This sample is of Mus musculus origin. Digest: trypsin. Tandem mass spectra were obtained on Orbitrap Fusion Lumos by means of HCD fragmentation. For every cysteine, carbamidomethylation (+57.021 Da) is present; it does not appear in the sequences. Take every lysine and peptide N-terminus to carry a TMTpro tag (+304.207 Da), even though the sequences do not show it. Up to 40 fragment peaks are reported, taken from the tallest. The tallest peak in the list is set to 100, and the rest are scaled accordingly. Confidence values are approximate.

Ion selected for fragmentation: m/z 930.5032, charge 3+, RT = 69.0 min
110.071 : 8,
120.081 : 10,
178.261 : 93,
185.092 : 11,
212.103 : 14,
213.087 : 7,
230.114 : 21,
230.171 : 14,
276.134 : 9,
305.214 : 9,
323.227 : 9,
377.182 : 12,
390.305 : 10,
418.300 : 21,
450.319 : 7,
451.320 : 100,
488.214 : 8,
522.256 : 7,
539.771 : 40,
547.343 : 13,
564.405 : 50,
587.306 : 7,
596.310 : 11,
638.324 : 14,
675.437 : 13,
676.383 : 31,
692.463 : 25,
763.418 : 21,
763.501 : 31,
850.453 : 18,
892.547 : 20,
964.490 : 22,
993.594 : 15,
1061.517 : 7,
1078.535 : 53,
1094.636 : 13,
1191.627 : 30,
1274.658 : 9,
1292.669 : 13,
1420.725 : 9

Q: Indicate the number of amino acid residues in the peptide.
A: Length: 19 residues.

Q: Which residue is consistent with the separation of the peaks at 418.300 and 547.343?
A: The step is 129.043; glutamate (E) has residue mass 129.043 and matches it.

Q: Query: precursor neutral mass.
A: (m/z − 1.00728) × 3 = 2788.488 Da.

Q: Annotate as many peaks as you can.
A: [(451.320, "y1 +K"), (564.405, "y2 +L"), (692.463, "y3 +Q"), (763.501, "y4 +A"), (892.547, "y5 +E"), (993.594, "y6 +T"), (1094.636, "y7 +T"), (418.300, "b1 +L"), (547.343, "b2 +E"), (676.383, "b3 +E"), (763.418, "b4 +S"), (850.453, "b5 +S"), (964.490, "b6 +N"), (1078.535, "b7 +N"), (1191.627, "b8 +L"), (1292.669, "b9 +T"), (1420.725, "b10 +Q"), (675.437, "y3-NH3"), (1061.517, "b7-NH3"), (1274.658, "b9-H2O"), (390.305, "a1"), (212.103, "internal TQ-H2O"), (230.114, "internal TQ"), (276.134, "internal QF"), (377.182, "internal TQF"), (120.081, "F immonium"), (305.214, "tag ion")]

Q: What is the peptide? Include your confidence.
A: LEESSNNLTQFQTTEAQLK
Chance of being right: 99%

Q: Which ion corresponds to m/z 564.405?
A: m/z 564.405 = y2; the last 2 residues (LK), charge 1+.

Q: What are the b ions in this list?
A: b1, b2, b3, b4, b5, b6, b7, b8, b9 and b10.